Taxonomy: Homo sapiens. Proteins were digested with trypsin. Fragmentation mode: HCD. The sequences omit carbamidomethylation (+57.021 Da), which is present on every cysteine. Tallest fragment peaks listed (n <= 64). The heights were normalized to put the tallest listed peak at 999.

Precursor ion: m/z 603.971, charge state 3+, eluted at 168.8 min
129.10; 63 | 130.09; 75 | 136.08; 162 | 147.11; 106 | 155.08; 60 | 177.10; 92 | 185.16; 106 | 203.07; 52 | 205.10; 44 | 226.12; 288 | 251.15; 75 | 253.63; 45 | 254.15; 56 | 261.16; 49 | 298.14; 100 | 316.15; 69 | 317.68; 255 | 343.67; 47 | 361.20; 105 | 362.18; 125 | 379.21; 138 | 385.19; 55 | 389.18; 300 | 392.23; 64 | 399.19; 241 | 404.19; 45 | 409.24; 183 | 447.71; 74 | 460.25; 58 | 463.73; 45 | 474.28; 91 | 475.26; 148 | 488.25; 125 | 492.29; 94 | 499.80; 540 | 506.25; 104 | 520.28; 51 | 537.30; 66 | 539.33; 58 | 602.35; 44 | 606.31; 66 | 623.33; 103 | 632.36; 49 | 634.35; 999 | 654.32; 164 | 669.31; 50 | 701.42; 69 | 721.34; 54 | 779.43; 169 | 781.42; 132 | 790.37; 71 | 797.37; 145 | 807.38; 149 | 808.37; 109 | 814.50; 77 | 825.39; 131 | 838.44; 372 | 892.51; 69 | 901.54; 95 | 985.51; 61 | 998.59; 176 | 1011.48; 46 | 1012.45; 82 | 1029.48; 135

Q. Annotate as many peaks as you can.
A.
ion	m/z
y1 +K	147.11
y3 +YV	409.24
y4 +Q	537.30
y5 +P	634.35
y5^2	317.68
y6 +F	781.42
y7 +G	838.44
y8 +F	985.51
b3 +QIH	379.21
b4 +L	492.29
b5 +M	623.33
b7 +N(deam)S	825.39
b9 +FG	1029.48
y1-H2O	129.10
y1-NH3	130.09
y4-NH3	520.28
b3-H2O	361.20
b3-NH3	362.18
b4-H2O	474.28
b4-NH3	475.26
b5-NH3	606.31
b6-NH3	721.34
b7-H2O	807.38
b7-H2O^2	404.19
b9-H2O	1011.48
b9-NH3	1012.45
int FG-CO	177.10
int N(deam)S	203.07
int FG	205.10
int PQ	226.12
int IH	251.15
int PQY	389.18
int PQYV	488.25
Imm-Y	136.08

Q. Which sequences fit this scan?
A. QIHLMN(deam)SFGFPQYVK
How sure: firm, 99%

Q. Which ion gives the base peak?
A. The peak at m/z 634.35 is assigned to y5, which represents the last 5 residues (PQYVK), charge 1+.

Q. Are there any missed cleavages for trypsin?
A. None.